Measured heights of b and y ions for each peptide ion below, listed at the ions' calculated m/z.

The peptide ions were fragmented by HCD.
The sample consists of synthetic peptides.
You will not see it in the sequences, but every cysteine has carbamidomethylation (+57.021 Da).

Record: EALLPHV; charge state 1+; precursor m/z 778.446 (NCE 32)
[201.087 100] (b2)
[255.145 250] (y2)
[314.171 150] (b3)
[352.198 999] (y3)
[427.255 20] (b4)
[465.282 40] (y4)
[524.308 10] (b5)
[578.366 20] (y5)
[661.367 40] (b6)

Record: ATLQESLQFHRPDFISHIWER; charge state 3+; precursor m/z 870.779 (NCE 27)
[173.092 30] (b2)
[175.119 40] (y1)
[414.235 20] (b4)
[630.309 20] (b6)
[656.344 30] (b11^2)
[728.378 70] (y11^2)
[740.384 20] (y5)
[762.384 40] (b13^2)
[796.908 70] (y12^2)
[827.416 30] (y6)
[871.452 999] (b8)
[934.471 90] (y14^2)
[991.013 40] (y15^2)
[1034.529 140] (y16^2)
[1087.568 50] (y8)
[1099.051 160] (y17^2)
[1155.579 40] (b10)
[1163.080 130] (y18^2)
[1219.622 30] (y19^2)
[1299.648 40] (y10)

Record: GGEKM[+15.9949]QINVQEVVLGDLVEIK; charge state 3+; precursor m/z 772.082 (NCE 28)
[147.113 90] (y1)
[244.093 10] (b3)
[260.197 90] (y2)
[380.687 10] (b7^2)
[389.239 100] (y3)
[437.708 120] (b8^2)
[487.242 160] (b9^2)
[488.308 60] (y4)
[519.223 10] (b5)
[551.271 90] (b10^2)
[601.392 100] (y5)
[615.793 509] (b11^2)
[647.282 110] (b6)
[665.327 260] (b12^2)
[714.861 100] (b13^2)
[716.419 110] (y6)
[760.366 180] (b7)
[773.440 999] (y7)
[874.409 140] (b8)
[886.524 599] (y8)
[973.477 190] (b9)
[985.593 480] (y9)
[1084.661 200] (y10)
[1101.536 50] (b10)
[1213.704 170] (y11)
[1230.578 40] (b11)
[1329.647 30] (b12)
[1341.762 50] (y12)

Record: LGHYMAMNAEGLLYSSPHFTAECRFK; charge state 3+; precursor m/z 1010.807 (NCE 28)
[147.113 170] (y1)
[171.113 100] (b2)
[308.172 350] (b3)
[471.235 140] (b4)
[588.252 30] (b11^2)
[602.276 140] (b5)
[610.313 100] (y4)
[646.814 120] (y10^2)
[673.313 100] (b6)
[690.330 689] (y11^2)
[733.846 80] (y12^2)
[739.356 50] (y5)
[804.353 50] (b7)
[810.393 90] (y6)
[815.378 50] (y13^2)
[871.920 80] (y14^2)
[911.440 120] (y7)
[918.396 50] (b8)
[928.462 60] (y15^2)
[956.972 999] (y16^2)
[989.433 60] (b9)
[1021.494 70] (y17^2)
[1057.012 70] (y18^2)
[1058.509 130] (y8)
[1114.034 50] (y19^2)
[1118.476 90] (b10)
[1175.497 500] (b11)
[1179.554 100] (y20^2)
[1195.568 60] (y9)
[1215.073 140] (y21^2)
[1280.593 190] (y22^2)
[1288.581 80] (b12)
[1292.620 190] (y10)
[1362.124 150] (y23^2)
[1379.652 260] (y11)
[1401.665 40] (b13)
[1466.685 220] (y12)
[1629.748 60] (y13)
[1738.793 70] (b16)
[1742.832 40] (y14)
[1855.916 60] (y15)
[1912.937 60] (y16)

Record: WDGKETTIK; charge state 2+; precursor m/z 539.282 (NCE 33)
[147.113 899] (y1)
[260.197 240] (y2)
[302.114 200] (b2)
[359.135 40] (b3)
[360.219 20] (y6^2)
[361.245 180] (y3)
[388.729 330] (y7^2)
[446.243 280] (y8^2)
[462.292 340] (y4)
[487.230 20] (b4)
[591.335 599] (y5)
[616.273 40] (b5)
[719.430 80] (y6)
[776.451 969] (y7)
[818.368 130] (b7)
[891.478 999] (y8)
[931.452 50] (b8)

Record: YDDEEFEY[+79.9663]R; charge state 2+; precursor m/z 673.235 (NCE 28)
[175.119 270] (y1)
[279.098 400] (b2)
[394.124 360] (b3)
[418.149 320] (y2)
[523.167 110] (b4)
[547.191 390] (y3)
[694.260 999] (y4)
[823.302 310] (y5)
[952.345 290] (y6)
[1067.372 939] (y7)
[1182.399 639] (y8)

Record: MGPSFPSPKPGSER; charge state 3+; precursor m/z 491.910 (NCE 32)
[175.119 140] (y1)
[189.069 120] (b2)
[273.138 160] (y5^2)
[286.122 20] (b3)
[304.162 20] (y2)
[337.185 20] (y6^2)
[385.711 160] (y7^2)
[429.227 519] (y8^2)
[448.215 40] (y4)
[477.754 639] (y9^2)
[545.268 709] (y5)
[551.288 410] (y10^2)
[594.804 500] (y11^2)
[643.330 400] (y12^2)
[671.841 999] (y13^2)
[673.363 30] (y6)
[770.416 270] (y7)
[857.448 110] (y8)
[954.500 609] (y9)
[1083.529 20] (b11)
[1101.569 20] (y10)
[1188.601 40] (y11)

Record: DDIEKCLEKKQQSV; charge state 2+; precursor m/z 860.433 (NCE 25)
[745.406 666] (y12^2)
[758.377 999] (b12^2)
[801.893 666] (b13^2)
[802.919 666] (y13^2)

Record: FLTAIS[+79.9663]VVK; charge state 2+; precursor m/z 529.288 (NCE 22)
[147.113 30] (y1)
[246.181 10] (y2)
[261.160 490] (b2)
[362.207 80] (b3)
[399.212 60] (y7^2)
[433.245 20] (b4)
[455.754 20] (y8^2)
[512.248 50] (y4)
[546.329 10] (b5)
[625.332 60] (y5)
[696.369 140] (y6)
[797.417 999] (y7)
[910.501 60] (y8)